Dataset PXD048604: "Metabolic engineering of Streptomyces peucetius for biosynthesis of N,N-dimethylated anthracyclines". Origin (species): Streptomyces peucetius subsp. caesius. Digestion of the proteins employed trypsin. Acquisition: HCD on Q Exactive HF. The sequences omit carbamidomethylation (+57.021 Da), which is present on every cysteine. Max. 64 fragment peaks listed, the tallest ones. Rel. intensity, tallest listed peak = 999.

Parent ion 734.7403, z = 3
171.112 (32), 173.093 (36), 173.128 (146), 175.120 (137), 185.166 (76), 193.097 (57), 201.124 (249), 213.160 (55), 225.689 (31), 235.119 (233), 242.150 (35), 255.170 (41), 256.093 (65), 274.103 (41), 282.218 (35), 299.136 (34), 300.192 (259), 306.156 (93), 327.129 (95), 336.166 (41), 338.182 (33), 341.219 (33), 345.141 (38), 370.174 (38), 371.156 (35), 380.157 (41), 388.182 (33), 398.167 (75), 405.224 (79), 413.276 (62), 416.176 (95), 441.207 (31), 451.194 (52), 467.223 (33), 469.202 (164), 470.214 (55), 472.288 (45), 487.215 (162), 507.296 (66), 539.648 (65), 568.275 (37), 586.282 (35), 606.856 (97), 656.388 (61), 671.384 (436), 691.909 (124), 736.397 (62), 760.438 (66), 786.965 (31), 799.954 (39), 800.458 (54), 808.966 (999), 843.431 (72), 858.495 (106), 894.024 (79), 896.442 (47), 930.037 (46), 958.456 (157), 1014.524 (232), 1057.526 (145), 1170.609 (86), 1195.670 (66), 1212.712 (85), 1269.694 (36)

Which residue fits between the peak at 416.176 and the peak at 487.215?
With a residue mass of 71.037, alanine (A) matches the gap of 71.039.

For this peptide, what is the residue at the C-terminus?
Arginine (R)

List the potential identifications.
1. N[+0.9840]GTAAAVPHAVPTATTLRPLSR, probability 98%

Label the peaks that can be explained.
171.112 (internal AV); 173.093 (internal TA); 173.128 (internal LS-CO); 175.120 (y1); 201.124 (internal LS); 235.119 (internal PH); 242.150 (internal AAV); 256.093 (b3-H2O); 274.103 (b3); 306.156 (internal PHA); 327.129 (b4-H2O); 345.141 (b4); 388.182 (a5); 398.167 (b5-H2O); 405.224 (internal AVPH); 416.176 (b5); 469.202 (b6-H2O); 472.288 (y4); 487.215 (b6); 568.275 (b7-H2O); 586.282 (b7); 606.856 (y11^2+); 656.388 (y12^2+); 691.909 (y13^2+); 760.438 (y14^2+); 799.954 (y15-H2O^2+); 800.458 (y15-NH3^2+); 808.966 (y15^2+); 858.495 (y16^2+); 894.024 (y17^2+); 1195.670 (y11-NH3); 1212.712 (y11)

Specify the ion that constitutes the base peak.
Ion: y15^2+. m/z: 808.966. Corresponds to the last 15 residues (PHAVPTATTLRPLSR), charge 2+.

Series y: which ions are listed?
y1, y4, y11, y12, y13, y14, y15, y16 and y17.

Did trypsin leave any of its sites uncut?
Count: 0.